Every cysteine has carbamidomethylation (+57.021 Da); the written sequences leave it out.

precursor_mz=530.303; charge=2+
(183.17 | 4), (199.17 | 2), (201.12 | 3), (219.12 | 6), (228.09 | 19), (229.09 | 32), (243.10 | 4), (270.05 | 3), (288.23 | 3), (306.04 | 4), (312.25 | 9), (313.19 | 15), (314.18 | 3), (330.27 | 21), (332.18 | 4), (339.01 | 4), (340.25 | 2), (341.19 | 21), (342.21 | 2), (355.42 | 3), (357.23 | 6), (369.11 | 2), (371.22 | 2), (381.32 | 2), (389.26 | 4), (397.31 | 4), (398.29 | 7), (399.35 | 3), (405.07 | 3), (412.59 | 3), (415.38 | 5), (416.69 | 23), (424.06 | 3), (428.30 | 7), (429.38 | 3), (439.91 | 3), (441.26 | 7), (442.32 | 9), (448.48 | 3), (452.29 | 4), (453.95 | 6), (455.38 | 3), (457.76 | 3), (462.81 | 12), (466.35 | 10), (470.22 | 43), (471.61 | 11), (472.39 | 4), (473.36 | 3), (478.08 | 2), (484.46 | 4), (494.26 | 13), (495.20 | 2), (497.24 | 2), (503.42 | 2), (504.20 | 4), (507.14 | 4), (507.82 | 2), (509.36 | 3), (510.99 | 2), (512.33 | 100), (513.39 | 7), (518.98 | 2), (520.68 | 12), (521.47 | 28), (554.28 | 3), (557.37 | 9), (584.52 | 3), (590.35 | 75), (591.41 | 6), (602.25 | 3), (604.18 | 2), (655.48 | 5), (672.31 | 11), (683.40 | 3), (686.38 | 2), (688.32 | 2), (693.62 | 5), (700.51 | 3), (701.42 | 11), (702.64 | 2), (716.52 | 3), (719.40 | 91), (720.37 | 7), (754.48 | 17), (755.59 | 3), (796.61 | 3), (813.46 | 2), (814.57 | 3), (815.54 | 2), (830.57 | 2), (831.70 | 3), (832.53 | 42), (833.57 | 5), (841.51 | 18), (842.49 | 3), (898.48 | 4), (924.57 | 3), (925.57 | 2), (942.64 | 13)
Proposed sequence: AGVIEGKVSTV - 99%
Modified residues: none
Chemical formula: C46H82N12O16
Share of listed intensity explained: 52%
Cleavages seen: 8 of 10
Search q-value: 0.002
Source protein: Large ribosomal subunit protein uL10 (rplJ, P42923)
Residues: 110-120
Taxon: Bacillus subtilis
Order not fixed by the main ion series: A1-G2, G6-K7
Fragment annotation:
219.12,y2
590.35,y6
719.40,y7
832.53,y8
416.69,y8 2+
466.35,y9 2+
228.09,b3
341.19,b4
470.22,b5
655.48,b7
754.48,b8
841.51,b9
942.64,b10
201.12,y2-H2O
701.42,y7-H2O
452.29,b5-H2O
509.36,b6-H2O
924.57,b10-H2O
313.19,a4
442.32,a5
521.47,p-H2O 2+
591.41,y6 M+1
720.37,y7 M+1
755.59,b8 M+1
833.57,y8 M+1
842.49,b9 M+1

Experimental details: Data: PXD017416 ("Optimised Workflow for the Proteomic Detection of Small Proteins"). Origin (species): Bacillus subtilis subsp. subtilis str. 168. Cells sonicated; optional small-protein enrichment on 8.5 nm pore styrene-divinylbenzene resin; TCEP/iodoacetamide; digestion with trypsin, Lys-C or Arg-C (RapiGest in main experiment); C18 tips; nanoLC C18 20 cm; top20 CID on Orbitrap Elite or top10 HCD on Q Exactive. Sample conditions: strain: 168 trp+; material: cells (intracellular proteins); extract: Arg-C digest; method: LTQ Orbitrap Elite, CID. Proteolysis was carried out with trypsin. Method used for fragmentation: CID. Fragment m/z values are accurate only to about 0.5.